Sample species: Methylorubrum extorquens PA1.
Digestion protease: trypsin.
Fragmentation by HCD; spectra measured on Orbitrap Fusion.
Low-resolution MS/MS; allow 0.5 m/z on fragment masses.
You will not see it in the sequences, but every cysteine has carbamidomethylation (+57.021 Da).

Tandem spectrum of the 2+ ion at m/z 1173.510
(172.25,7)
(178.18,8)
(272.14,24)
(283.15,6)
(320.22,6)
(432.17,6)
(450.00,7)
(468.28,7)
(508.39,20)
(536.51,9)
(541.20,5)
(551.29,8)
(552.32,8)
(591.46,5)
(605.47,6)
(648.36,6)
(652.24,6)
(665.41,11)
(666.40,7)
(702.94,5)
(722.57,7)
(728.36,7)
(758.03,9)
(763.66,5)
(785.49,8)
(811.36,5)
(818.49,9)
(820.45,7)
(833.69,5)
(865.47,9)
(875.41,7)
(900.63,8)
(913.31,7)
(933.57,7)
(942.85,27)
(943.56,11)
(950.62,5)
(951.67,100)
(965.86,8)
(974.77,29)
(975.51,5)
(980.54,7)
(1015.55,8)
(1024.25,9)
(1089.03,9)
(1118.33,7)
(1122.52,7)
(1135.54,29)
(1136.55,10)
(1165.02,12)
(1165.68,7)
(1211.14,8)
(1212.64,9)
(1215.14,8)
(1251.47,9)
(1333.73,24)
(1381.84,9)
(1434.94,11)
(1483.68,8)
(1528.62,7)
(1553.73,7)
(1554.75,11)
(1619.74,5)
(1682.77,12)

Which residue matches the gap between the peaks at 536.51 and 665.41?
The gap amounts to 128.90; the matching residue is glutamate (E) at residue mass 129.04.

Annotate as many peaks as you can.
818.49 y6 | 1135.54 y8 +WM | 1381.84 y10 +MD | 1553.73 y12 +AT | 974.77 y16++ | 1024.25 y17++ +V | 536.51 b5 | 665.41 b6 +E | 722.57 b7 +G | 1528.62 b14 | 648.36 b6-NH3 | 272.14 a3 | 508.39 a5 | 1136.55 y8 13C

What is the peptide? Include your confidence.
IGEVHEGAATMDWMEQEQER, probability 99%